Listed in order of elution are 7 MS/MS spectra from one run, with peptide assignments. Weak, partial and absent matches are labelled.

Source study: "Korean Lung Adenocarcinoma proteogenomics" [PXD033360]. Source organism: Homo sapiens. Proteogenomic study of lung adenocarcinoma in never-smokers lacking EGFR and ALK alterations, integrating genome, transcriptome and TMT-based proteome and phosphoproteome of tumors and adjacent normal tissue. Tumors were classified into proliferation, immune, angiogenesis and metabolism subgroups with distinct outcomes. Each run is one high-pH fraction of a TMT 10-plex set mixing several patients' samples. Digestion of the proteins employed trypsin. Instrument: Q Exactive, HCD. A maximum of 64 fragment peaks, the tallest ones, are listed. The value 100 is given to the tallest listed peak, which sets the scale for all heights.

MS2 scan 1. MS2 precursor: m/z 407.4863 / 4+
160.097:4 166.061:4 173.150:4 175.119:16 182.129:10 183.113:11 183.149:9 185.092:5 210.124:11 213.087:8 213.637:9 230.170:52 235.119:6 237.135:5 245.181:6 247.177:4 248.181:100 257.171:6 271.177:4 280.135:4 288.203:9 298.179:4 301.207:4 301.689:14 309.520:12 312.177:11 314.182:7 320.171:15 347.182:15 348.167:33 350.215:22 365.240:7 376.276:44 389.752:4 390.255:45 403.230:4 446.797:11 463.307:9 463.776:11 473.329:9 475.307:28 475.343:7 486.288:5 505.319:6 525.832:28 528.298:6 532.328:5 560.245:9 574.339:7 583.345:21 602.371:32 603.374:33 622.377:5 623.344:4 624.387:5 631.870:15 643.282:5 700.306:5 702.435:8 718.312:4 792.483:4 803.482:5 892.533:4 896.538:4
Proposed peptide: none found

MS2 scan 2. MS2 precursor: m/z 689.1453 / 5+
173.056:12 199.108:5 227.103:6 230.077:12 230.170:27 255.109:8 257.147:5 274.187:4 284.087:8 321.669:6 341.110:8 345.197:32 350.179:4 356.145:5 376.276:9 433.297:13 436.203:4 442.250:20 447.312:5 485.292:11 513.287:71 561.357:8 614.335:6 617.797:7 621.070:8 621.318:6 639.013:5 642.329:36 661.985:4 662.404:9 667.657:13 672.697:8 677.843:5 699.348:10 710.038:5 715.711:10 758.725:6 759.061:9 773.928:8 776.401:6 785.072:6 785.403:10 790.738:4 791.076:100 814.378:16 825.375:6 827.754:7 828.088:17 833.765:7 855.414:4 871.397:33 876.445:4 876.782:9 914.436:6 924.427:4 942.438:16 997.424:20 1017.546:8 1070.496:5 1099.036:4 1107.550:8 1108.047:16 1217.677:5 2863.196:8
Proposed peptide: [TMT6plex]-DPAEGDGAQPEETPRDGDK[TMT6plex]PEETQGK[TMT6plex] as its M+1 isotope, high
Molecular formula: C135[13C]12H233N36[15N]3O55
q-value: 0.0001
Source protein: Neutral alpha-glucosidase AB (GANAB, Q14697)
Peak annotations: y1 = 376.276 | y2 = 433.297 | y3 = 561.357 | y4 = 662.404 | y7 = 1017.546 | y10++ = 773.928 | y13+++ = 639.013 | y14+++ = 672.697 | y15+++ = 715.711 | y16+++ = 758.725 | y17+++ = 791.076 | y18+++ = 833.765 | y20+++ = 876.445 | b1 = 345.197 | b2 = 442.250 | b3 = 513.287 | b4 = 642.329 | b5 = 699.348 | b6 = 814.378 | b7 = 871.397 | b8 = 942.438 | b9 = 1070.496 | b8-H2O = 924.427 | a3 = 485.292 | a4 = 614.335 | a8 = 914.436 | int. GD = 173.056 | int. TP = 199.108 | int. PE = 227.103 | int. GDG = 230.077 | int. PEE = 356.145 | cleaved tag = 230.170 | y16+++ isotope = 759.061 | y20+++ isotope = 876.782

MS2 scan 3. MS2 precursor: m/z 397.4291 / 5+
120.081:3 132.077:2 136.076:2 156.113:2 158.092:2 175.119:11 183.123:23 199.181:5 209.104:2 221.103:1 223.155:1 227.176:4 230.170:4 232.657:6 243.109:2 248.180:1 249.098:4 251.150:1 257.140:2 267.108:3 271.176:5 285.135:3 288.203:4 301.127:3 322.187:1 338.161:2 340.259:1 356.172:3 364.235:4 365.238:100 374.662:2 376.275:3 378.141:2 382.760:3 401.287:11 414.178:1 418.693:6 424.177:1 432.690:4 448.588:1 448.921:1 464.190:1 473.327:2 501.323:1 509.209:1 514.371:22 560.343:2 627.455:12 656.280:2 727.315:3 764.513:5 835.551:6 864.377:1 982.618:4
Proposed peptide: [TMT6plex]-YVGGQEHFAHLLILR as its M+1 isotope, high
Molecular formula: C90[13C]4H145N24[15N]O22
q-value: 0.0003
Source protein: Alpha-1-acid glycoprotein 1 (ORM1, P02763)
Peak annotations: y1 = 175.119 | y2 = 288.203 | y3 = 401.287 | y4 = 514.371 | y5 = 627.455 | y6 = 764.513 | y6++ = 382.760 | y7 = 835.551 | y8 = 982.618 | y9++ = 560.343 | y1-NH3 = 158.092 | y2-NH3 = 271.176 | a1 = 365.238 | int. LL-CO = 199.181 | int. AH = 209.104 | int. HL-CO = 223.155 | int. LL = 227.176 | int. GGQ = 243.109 | int. EH-H2O = 249.098 | int. HL = 251.150 | int. HF-CO = 257.140 | int. EH = 267.108 | int. HF = 285.135 | int. AHL = 322.187 | int. LLI = 340.259 | int. HFA = 356.172 | int. HLL = 364.235 | int. EHF = 414.178 | immonium F = 120.081 | immonium Y = 136.076 | cleaved tag = 230.170

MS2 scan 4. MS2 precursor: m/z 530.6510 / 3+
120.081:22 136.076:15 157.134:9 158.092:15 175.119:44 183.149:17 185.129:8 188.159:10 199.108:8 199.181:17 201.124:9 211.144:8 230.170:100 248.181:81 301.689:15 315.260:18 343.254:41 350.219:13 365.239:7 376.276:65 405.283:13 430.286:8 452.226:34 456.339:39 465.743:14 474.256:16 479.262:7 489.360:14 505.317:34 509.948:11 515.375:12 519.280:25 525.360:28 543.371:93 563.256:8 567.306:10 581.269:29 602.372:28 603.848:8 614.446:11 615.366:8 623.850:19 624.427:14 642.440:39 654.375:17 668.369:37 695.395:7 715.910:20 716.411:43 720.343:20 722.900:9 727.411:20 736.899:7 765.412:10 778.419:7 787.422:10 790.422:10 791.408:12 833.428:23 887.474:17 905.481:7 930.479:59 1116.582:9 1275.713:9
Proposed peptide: [TMT6plex]-LLSVPLREGYGR as its M+1 isotope, high
Molecular formula: C69[13C]4H122N19[15N]O19
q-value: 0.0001
Source protein: Apoptosis-associated speck-like protein containing a CARD (PYCARD, Q9ULZ3)
Peak annotations: y1 = 175.119 | y4 = 452.226 | y5 = 581.269 | y8++ = 474.256 | y10++ = 567.306 | y11++ = 623.850 | b1 = 343.254 | b2 = 456.339 | b3 = 543.371 | b4 = 642.440 | y1-NH3 = 158.092 | y5-H2O = 563.256 | y6-NH3 = 720.343 | y7-NH3 = 833.428 | y8-NH3 = 930.479 | y8-NH3++ = 465.743 | y10-NH3 = 1116.582 | b3-H2O = 525.360 | b4-H2O = 624.427 | a1 = 315.260 | a3 = 515.375 | a4 = 614.446 | int. PL-CO = 183.149 | int. LS = 201.124 | int. PL = 211.144 | immonium Y = 136.076 | cleaved tag = 230.170

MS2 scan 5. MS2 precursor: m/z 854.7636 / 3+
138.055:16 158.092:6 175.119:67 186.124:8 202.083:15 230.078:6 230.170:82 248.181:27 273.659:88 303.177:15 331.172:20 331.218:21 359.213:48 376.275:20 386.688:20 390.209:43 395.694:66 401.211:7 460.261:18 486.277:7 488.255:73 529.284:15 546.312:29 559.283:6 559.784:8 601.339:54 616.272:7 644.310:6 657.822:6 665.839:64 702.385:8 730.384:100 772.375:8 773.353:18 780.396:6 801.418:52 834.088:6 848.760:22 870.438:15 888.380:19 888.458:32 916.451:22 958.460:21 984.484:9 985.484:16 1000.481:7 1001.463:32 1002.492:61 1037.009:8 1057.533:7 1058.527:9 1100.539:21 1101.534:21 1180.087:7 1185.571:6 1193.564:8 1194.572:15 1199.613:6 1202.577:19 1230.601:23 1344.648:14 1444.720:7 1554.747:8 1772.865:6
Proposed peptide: [TMT6plex]-EEIEASNIDNVVLDEDRSGAR as its M+2 isotope, high
Molecular formula: C102[13C]4H175N30[15N]O42
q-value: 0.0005
Source protein: Transcription elongation factor SPT5 (SUPT5H, O00267)
Peak annotations: y1 = 175.119 | y3 = 303.177 | y4 = 390.209 | y5 = 546.312 | y5++ = 273.659 | y6++ = 331.172 | y7++ = 395.694 | y10++ = 559.283 | y12++ = 665.839 | y19++ = 1037.009 | y20++ = 1101.534 | b1 = 359.213 | b2 = 488.255 | b3 = 601.339 | b4 = 730.384 | b5 = 801.418 | b6 = 888.458 | b7 = 1002.492 | b9 = 1230.601 | b10 = 1344.648 | y1-NH3 = 158.092 | y5-NH3 = 529.284 | y6-NH3 = 644.310 | y7-H2O = 772.375 | y7-NH3 = 773.353 | y7-H2O++ = 386.688 | y8-NH3 = 888.380 | y9-H2O = 1000.481 | y9-NH3 = 1001.463 | y10-NH3 = 1100.539 | b6-H2O = 870.438 | b7-H2O = 984.484 | a1 = 331.218 | a2 = 460.261 | a4 = 702.385 | int. SN = 202.083 | int. DN = 230.078 | cleaved tag = 230.170 | y10++ isotope = 559.784 | b7-H2O isotope = 985.484

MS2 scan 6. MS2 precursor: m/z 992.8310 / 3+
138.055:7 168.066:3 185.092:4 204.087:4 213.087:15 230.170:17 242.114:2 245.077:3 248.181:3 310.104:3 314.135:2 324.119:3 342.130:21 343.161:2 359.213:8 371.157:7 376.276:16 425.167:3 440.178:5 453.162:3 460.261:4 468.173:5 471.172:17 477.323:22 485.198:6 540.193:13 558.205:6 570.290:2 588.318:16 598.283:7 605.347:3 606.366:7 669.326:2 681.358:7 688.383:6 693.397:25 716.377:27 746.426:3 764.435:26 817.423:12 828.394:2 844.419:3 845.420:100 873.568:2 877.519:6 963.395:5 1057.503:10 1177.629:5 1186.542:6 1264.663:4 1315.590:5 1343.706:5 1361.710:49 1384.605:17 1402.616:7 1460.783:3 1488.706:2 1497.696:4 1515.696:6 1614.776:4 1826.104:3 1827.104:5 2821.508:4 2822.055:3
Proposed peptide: [TMT6plex]-ETQQEPDEESLVPSGENLASETK[TMT6plex] as its M+1 isotope, high
Molecular formula: C119[13C]8H205N29[15N]2O50
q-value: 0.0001
Source protein: Transforming acidic coiled-coil-containing protein 2 (TACC2, O95359)
Peak annotations: y1 = 376.276 | y2 = 477.323 | y3 = 606.366 | y4 = 693.397 | y5 = 764.435 | y6 = 877.519 | y9 = 1177.629 | y10 = 1264.663 | y11 = 1361.710 | y11++ = 681.358 | y12 = 1460.783 | b1 = 359.213 | b2 = 460.261 | b3 = 588.318 | b4 = 716.377 | b5 = 845.420 | b7 = 1057.503 | b8 = 1186.542 | b9 = 1315.590 | b10 = 1402.616 | b11 = 1515.696 | b12 = 1614.776 | y5-H2O = 746.426 | y11-H2O = 1343.706 | b5-NH3 = 828.394 | b10-H2O = 1384.605 | b11-H2O = 1497.696 | a4 = 688.383 | a5 = 817.423 | int. PS = 185.092 | int. PD = 213.087 | int. PSG = 242.114 | int. DE = 245.077 | int. EPD-H2O = 324.119 | int. EPD = 342.130 | int. PSGE = 371.157 | int. EPDE = 471.172 | int. PSGEN = 485.198 | int. PDEES = 558.205 | int. PSGENL = 598.283 | cleaved tag = 230.170

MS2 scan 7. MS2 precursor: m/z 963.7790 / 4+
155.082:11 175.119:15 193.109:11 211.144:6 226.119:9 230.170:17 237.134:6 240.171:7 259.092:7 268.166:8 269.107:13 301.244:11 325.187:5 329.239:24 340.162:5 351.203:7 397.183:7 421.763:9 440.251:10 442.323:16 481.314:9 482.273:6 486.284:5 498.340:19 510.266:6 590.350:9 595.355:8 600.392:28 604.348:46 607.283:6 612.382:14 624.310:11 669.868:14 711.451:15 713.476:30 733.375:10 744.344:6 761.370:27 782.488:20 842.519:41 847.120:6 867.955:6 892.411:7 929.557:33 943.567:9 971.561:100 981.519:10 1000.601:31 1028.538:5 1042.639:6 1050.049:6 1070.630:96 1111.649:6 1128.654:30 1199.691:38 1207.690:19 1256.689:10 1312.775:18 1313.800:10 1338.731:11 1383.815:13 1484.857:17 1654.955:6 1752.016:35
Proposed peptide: [TMT6plex]-VIGTLEEVHMPQNGINHPGITALAQAFAVNPLLR as its M+2 isotope, high
Molecular formula: C170[13C]4H282N47[15N]O48S
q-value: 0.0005
Source protein: Ran GTPase-activating protein 1 (RANGAP1, P46060)
Peak annotations: y1 = 175.119 | y4 = 498.340 | y5 = 612.382 | y6 = 711.451 | y7 = 782.488 | y8 = 929.557 | y9 = 1000.601 | y10 = 1128.654 | y11 = 1199.691 | y12 = 1312.775 | y13 = 1383.815 | y14 = 1484.857 | y16 = 1654.955 | y17 = 1752.016 | y24++ = 1256.689 | b1 = 329.239 | b2 = 442.323 | b4 = 600.392 | b5 = 713.476 | b6 = 842.519 | b7 = 971.561 | b8 = 1070.630 | b9 = 1207.690 | b9++ = 604.348 | b10 = 1338.731 | b10++ = 669.868 | b14++ = 867.955 | b16++ = 981.519 | b17++ = 1050.049 | y4-NH3 = 481.314 | y5-NH3 = 595.355 | a1 = 301.244 | a7 = 943.567 | a8 = 1042.639 | int. PG = 155.082 | int. PL = 211.144 | int. PQ = 226.119 | int. VH = 237.134 | int. EE = 259.092 | int. PGI = 268.166 | int. HM = 269.107 | int. NPL = 325.187 | int. PQN = 340.162 | int. PQNG = 397.183 | int. PGITA = 440.251 | int. PQNGI = 510.266 | int. PQNGIN = 624.310 | cleaved tag = 230.170